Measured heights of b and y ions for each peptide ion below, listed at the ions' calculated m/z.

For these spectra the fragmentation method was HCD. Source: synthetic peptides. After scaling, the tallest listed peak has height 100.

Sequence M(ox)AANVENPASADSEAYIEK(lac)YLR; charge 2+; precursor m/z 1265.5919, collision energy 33
175.12 / 33 = y1,
219.08 / 46 = b2,
288.20 / 17 = y2,
290.12 / 30 = b3,
404.16 / 36 = b4,
451.27 / 11 = y3,
503.23 / 36 = b5,
632.27 / 7 = b6,
651.38 / 26 = y4,
746.31 / 8 = b7,
780.43 / 28 = y5,
893.51 / 22 = y6,
1056.57 / 27 = y7,
1127.61 / 23 = y8,
1256.65 / 10 = y9,
1343.68 / 58 = y10,
1458.71 / 24 = y11,
1529.75 / 24 = y12,
1616.78 / 32 = y13,
1687.82 / 13 = y14,
1784.87 / 100 = y15,
1898.91 / 22 = y16

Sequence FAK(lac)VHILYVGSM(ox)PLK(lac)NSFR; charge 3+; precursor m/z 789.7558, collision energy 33
175.12 / 10 = y1,
219.11 / 2 = b2,
322.19 / 2 = y2,
328.18 / 1 = b5++,
384.72 / 2 = b6++,
409.22 / 4 = y3,
418.73 / 1 = y6++,
419.23 / 9 = b3,
441.27 / 4 = b7++,
467.26 / 18 = y7++,
518.30 / 2 = b4,
522.80 / 4 = b8++,
523.26 / 13 = y4,
540.78 / 2 = y8++,
572.33 / 1 = b9++,
644.36 / 1 = b11++,
655.36 / 13 = b5,
723.38 / 18 = y5,
768.44 / 18 = b6,
836.46 / 9 = y6,
881.52 / 20 = b7,
933.52 / 100 = y7,
1044.59 / 20 = b8,
1080.55 / 2 = y8,
1143.66 / 8 = b9,
1167.58 / 1 = y9,
1200.68 / 3 = b10,
1224.60 / 6 = y10,
1287.71 / 2 = b11

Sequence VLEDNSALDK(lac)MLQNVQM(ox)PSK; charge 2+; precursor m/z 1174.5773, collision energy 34
147.11 / 15 = y1,
213.16 / 32 = b2,
234.14 / 22 = y2,
331.20 / 100 = y3,
342.20 / 7 = b3,
457.23 / 8 = b4,
478.23 / 42 = y4,
606.29 / 19 = y5,
705.36 / 14 = y6,
819.40 / 24 = y7,
842.43 / 5 = b8,
947.46 / 12 = y8,
1060.55 / 14 = y9,
1191.59 / 15 = y10,
1391.70 / 8 = y11,
1506.73 / 11 = y12,
1619.81 / 5 = y13

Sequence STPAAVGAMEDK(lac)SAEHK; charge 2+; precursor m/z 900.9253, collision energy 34
147.11 / 5 = y1,
189.09 / 4 = b2,
284.17 / 18 = y2,
286.14 / 2 = b3,
357.18 / 9 = b4,
413.21 / 6 = y3,
428.21 / 8 = b5,
484.25 / 8 = y4,
527.28 / 3 = b6,
571.28 / 12 = y5,
573.76 / 2 = y9++,
637.79 / 6 = y11++,
687.32 / 4 = y12++,
722.84 / 2 = y13++,
758.36 / 3 = y14++,
771.40 / 15 = y6,
806.89 / 23 = y15++,
886.43 / 10 = y7,
1015.47 / 16 = y8,
1146.51 / 28 = y9,
1217.55 / 16 = y10,
1274.57 / 100 = y11,
1317.60 / 5 = b13,
1373.64 / 33 = y12,
1444.67 / 18 = y13,
1515.71 / 7 = y14,
1612.76 / 4 = y15

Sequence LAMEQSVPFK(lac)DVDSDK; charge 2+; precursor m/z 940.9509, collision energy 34
147.11 / 11 = y1,
185.13 / 12 = b2,
316.17 / 5 = b3,
349.17 / 7 = y3,
464.20 / 8 = y4,
563.27 / 9 = y5,
678.29 / 14 = y6,
878.41 / 10 = y7,
1025.48 / 10 = y8,
1122.53 / 100 = y9,
1221.60 / 11 = y10,
1308.63 / 12 = y11

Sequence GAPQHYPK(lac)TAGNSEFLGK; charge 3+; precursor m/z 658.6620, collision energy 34
129.07 / 44 = b2,
147.11 / 73 = y1,
204.13 / 38 = y2,
226.12 / 100 = b3,
317.22 / 15 = y3,
464.29 / 23 = y4,
654.30 / 33 = b6,
794.40 / 89 = y7,
851.43 / 58 = y8,
922.46 / 40 = y9,
1023.51 / 35 = y10,
1320.68 / 20 = y12

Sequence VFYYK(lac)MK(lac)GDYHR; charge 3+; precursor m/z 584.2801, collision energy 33
175.12 / 34 = y1,
238.12 / 2 = y3++,
247.14 / 28 = b2,
312.18 / 12 = y2,
410.21 / 4 = b3,
424.21 / 6 = y6++,
475.24 / 36 = y3,
489.73 / 7 = y7++,
589.78 / 33 = y8++,
647.29 / 71 = y5,
671.32 / 23 = y9++,
752.85 / 13 = y10++,
826.38 / 4 = y11++,
847.41 / 66 = y6,
978.45 / 100 = y7,
1178.56 / 46 = y8,
1341.63 / 13 = y9